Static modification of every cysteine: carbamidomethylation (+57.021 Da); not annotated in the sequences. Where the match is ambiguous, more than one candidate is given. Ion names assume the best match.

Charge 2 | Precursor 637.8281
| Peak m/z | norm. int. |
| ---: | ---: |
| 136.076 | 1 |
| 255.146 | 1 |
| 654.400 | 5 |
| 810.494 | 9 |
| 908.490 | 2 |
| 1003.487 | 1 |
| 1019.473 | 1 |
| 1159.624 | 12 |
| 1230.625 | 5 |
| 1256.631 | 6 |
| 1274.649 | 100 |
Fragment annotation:
mz,ion
654.400,y6
810.494,y7 +R
1159.624,y10 +AYD
1003.487,b9
255.146,y2-NH3
908.490,y8-NH3
1274.649,parent
136.076,Y immonium
Match: DAYDRPLATPR [0.90]
Elemental formula: C55H87N17O18
Precursor mass error: +0.1 ppm
Matched intensity: 91%
Protein: Uncharacterized protein LOC113493124 (LOC113493124, A0A7E5VEQ8)
Protein positions: 1149-1159
Taxon: Trichoplusia ni
Observed mass: 1273.642 Da

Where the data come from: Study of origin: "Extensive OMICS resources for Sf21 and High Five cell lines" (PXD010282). Species in the dataset: Spodoptera frugiperda and Trichoplusia ni. Recorded for this sample: strain: High Five; material: cells; extract: tryptic peptides, high pH reversed-phase prefractionated; method: MaxQuant Andromeda peak list, HCD FTMS. Protease used: trypsin. Processing: isotope clusters collapsed and converted to charge 1; other peaks left as measured.